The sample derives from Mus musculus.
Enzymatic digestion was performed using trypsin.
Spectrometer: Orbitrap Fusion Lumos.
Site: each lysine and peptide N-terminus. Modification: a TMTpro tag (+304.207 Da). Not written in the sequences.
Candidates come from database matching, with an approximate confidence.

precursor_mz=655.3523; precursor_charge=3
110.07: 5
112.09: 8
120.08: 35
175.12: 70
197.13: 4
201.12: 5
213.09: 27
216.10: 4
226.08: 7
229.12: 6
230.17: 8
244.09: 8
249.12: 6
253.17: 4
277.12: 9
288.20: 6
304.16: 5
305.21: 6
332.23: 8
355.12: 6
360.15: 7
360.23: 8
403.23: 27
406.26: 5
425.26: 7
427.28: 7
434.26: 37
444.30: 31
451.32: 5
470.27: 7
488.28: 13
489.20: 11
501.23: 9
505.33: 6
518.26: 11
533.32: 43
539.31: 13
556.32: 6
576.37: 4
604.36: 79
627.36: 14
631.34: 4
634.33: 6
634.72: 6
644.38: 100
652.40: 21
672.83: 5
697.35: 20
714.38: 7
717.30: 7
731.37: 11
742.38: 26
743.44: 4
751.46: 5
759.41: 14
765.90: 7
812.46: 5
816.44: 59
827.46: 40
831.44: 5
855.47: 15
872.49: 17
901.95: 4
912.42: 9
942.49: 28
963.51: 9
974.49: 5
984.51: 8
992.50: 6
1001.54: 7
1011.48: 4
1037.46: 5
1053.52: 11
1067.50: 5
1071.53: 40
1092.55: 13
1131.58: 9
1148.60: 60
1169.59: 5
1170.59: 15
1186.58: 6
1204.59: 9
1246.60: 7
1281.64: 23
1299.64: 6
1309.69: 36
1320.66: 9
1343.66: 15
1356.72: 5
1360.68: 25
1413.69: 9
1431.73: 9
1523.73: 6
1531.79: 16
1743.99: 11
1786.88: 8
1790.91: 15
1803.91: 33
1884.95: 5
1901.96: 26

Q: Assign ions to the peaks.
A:
ion	m/z
y1+ +R	175.12
y3+ +LR	444.30
y5+ +AE	644.38
y6+ +D	759.41
y7+ +L	872.49
y8+ +E	1001.54
y9+ +F	1148.60
y11+ +PD	1360.68
y12+ +A	1431.73
y13++ +V	765.90
b1+ +E	434.26
b2+ +V	533.32
b3+ +A	604.36
b5+ +PD	816.44
b6+ +F	963.51
b7+ +E	1092.55
b9+ +LD	1320.66
y3-NH3+	427.28
y4-NH3+	556.32
y5-NH3+	627.36
y6-NH3+	742.38
y7-NH3+	855.47
y8-NH3+	984.51
y9-NH3+	1131.58
y10-NH3+	1246.60
y11-NH3+	1343.66
a1+	406.26
a2+	505.33
a3+	576.37
internal LD-CO	201.12
internal PD	213.09
internal LD	229.12
internal FE-CO	249.12
internal FE	277.12
internal PDF	360.15
internal AELR	470.27
internal PDFE	489.20
internal PDFELD	717.30
immonium R-NH3	112.09
immonium F	120.08
tag ion	305.21

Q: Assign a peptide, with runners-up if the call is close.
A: {"EVAPDFELDAELRR": "99%"}

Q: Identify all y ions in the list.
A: y1, y3, y5, y6, y7, y8, y9, y11, y12 and y13.

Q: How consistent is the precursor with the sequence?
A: The mass error is +0.8 ppm, as the calculated m/z is 655.3518.

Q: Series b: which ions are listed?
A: b1, b2, b3, b5, b6, b7 and b9.